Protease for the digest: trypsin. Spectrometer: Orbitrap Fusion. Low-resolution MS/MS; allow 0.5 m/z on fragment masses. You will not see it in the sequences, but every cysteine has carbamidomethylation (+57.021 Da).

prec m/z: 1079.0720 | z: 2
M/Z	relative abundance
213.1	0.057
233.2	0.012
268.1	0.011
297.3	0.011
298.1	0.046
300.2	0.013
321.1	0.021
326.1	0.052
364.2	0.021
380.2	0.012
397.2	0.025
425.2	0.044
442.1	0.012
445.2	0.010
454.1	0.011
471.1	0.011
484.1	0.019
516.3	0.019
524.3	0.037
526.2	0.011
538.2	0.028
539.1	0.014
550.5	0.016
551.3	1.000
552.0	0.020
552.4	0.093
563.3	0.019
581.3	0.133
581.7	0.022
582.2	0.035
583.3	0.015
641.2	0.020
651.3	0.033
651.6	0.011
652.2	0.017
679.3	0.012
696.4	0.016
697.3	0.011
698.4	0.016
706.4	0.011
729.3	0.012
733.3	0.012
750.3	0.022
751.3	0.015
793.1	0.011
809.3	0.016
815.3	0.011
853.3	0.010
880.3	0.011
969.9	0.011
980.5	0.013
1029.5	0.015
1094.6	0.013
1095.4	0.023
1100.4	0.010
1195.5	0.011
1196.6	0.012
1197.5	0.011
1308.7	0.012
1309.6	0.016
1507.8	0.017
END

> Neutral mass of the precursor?
2156.129 Da. Working: subtract the proton mass 1.00728 from the m/z, then multiply by 2.

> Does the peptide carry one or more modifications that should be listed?
Yes. Modification(s): cyclisation to pyroglutamate on the N-terminus.

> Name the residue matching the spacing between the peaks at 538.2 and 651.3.
The gap is 113.1, which matches leucine or isoleucine (L/I), residue mass 113.1.

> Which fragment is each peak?
y3: 321.1
y5: 581.3
b2: 213.1
b3: 326.1
b5: 538.2
b6: 651.3
b7: 750.3
a3: 298.1

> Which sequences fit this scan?
1. (pyro)-QTIPDIVVITDVALDPYSSK: firm, 99%